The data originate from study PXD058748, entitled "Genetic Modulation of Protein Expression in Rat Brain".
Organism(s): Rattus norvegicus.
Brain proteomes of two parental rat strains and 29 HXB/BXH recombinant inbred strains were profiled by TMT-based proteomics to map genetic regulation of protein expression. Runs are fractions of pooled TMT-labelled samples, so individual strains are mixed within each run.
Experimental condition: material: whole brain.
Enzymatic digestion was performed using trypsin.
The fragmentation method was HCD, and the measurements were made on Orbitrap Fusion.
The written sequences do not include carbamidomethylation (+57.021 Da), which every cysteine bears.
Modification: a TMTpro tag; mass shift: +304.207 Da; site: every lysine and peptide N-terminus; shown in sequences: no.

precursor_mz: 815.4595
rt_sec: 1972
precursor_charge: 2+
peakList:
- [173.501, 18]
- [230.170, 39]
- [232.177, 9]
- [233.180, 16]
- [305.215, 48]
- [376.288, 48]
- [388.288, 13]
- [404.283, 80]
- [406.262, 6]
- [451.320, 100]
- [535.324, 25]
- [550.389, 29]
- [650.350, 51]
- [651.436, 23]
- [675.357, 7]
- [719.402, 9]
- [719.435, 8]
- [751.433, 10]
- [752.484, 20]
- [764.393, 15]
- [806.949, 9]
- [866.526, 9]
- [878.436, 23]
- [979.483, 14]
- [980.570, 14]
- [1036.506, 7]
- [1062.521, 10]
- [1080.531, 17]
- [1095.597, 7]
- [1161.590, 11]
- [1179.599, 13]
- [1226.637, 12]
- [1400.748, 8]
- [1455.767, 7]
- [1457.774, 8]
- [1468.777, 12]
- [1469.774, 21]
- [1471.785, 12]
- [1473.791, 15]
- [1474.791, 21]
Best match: VMDNNTTVK [confident, 99%]
Molecular formula: C57[13C]14H122N14[15N]4O22S; Theoretical neutral mass: 1628.9053 Da; Precursor error: -0.5 ppm; Share of listed intensity explained: 70%; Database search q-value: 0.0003; Neutral mass: 1628.904 Da; Order not fixed by the main ion series: none
Peak labels: whole tag (305.22), a1 (376.29), b1 (404.28), y1 (451.32), b2 (535.32), y2 (550.39), b3 (650.35), y3 (651.44), y4 (752.48), b4 (764.39), p-17(2+) (806.95), y5 (866.53), b5 (878.44), b6 (979.48), y6 (980.57), b7-18 (1062.52), b7 (1080.53), y7 (1095.60), b8-18 (1161.59), b8 (1179.60), y8 (1226.64)